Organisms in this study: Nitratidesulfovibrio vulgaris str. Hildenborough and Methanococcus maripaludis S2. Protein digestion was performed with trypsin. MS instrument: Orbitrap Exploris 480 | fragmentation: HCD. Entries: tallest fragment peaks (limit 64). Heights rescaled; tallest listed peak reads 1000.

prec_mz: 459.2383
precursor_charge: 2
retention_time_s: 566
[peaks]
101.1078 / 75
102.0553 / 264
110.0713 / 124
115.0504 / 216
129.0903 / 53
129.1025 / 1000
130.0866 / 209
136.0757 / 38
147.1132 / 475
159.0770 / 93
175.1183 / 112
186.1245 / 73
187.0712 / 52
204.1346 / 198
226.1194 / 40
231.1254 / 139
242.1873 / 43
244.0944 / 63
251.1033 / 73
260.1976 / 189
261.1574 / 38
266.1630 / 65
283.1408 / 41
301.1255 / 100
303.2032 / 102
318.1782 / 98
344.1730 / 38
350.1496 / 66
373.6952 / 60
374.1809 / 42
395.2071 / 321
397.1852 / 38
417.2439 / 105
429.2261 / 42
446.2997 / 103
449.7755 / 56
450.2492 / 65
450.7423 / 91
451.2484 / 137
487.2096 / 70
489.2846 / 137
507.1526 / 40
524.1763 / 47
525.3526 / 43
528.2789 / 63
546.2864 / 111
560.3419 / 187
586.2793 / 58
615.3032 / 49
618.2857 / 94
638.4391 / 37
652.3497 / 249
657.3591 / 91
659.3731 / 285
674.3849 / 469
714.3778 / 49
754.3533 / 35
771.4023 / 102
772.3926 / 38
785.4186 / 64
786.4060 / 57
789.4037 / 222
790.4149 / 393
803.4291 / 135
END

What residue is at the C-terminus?
Lysine, i.e. K.

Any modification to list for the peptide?
No, none to report.

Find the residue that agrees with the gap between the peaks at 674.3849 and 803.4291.
Gap of 129.0442 observed, consistent with residue mass 129.0426 for glutamate (E).

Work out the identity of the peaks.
[(147.1132, "y1+ +K"), (260.1976, "y2+ +L"), (446.2997, "y4+ +SV"), (560.3419, "y5+ +N"), (674.3849, "y6+ +N"), (803.4291, "y7+ +E"), (115.0504, "b2+ +GG"), (244.0944, "b3+ +E"), (129.1025, "y1-H2O+"), (130.0866, "y1-NH3+"), (242.1873, "y2-H2O+"), (657.3591, "y6-NH3+"), (785.4186, "y7-H2O+"), (786.4060, "y7-NH3+"), (101.1078, "immonium K"), (102.0553, "immonium E")]

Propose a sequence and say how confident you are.
GGENNSVLK (confidence 0.99)

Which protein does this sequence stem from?
Leucine--tRNA ligase (leuS, Q6LZD2, Methanococcus maripaludis), residues 766 to 774.

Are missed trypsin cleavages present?
Zero missed sites.

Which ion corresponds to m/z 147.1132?
m/z: 147.1132 | Ion: y1+ | Description: the last residue (K), charge 1+